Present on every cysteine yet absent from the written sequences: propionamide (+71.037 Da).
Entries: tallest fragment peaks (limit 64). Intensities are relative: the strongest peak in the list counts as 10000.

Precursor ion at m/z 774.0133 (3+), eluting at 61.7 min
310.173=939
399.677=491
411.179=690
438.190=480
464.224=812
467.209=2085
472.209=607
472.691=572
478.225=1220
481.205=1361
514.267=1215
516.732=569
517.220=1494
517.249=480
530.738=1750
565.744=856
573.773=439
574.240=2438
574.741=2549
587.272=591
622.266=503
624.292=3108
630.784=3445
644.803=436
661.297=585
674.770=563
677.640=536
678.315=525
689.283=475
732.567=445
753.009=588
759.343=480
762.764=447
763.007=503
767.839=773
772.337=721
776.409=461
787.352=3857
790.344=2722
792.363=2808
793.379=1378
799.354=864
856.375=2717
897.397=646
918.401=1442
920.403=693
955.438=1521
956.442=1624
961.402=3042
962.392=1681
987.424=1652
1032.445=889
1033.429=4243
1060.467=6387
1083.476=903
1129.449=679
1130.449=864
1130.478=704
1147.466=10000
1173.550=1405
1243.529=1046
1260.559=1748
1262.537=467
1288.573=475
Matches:
1. SWHNVYCVINN[+0.9840]QEM[+15.9949]GFYK, 0.60
2. SWHNVYCVIN[+0.9840]NQEM[+15.9949]GFYK, 0.35
Same sequence; the site is what is uncertain.
Protein's organism: Homo sapiens; Neutral mass: 2319.018 Da
Explained peaks for the leading candidate:
- y2, 310.17
- y4, 514.27
- y5, 661.30
- y6, 790.34
- y7, 918.40
- y8, 1033.43
- y8++, 517.22
- y9, 1147.47
- y9++, 574.24
- y10, 1260.56
- y10++, 630.78
- y15++, 955.44
- b3, 411.18
- b5, 624.29
- b6, 787.35
- b7, 961.40
- b7++, 481.21
- b8, 1060.47
- b8++, 530.74
- b9, 1173.55
- b9++, 587.27
- y6-H2O, 772.34
- y9-CH4SO, 1083.48
- y9-H2O, 1129.45
- y9-NH3, 1130.45
- y10-NH3, 1243.53
- y10-NH3++, 622.27
- b7-NH3++, 472.69
- internal WHN, 438.19
- y9++ 13C, 574.74

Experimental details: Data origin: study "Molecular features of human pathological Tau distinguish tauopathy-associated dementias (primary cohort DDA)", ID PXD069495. Sample from Homo sapiens. Experimental condition: material: cerebral cortex; clinical group: chronic traumatic encephalopathy; extract: sarkosyl-insoluble fraction. enzyme=trypsin. The instrument was timsTOF Pro.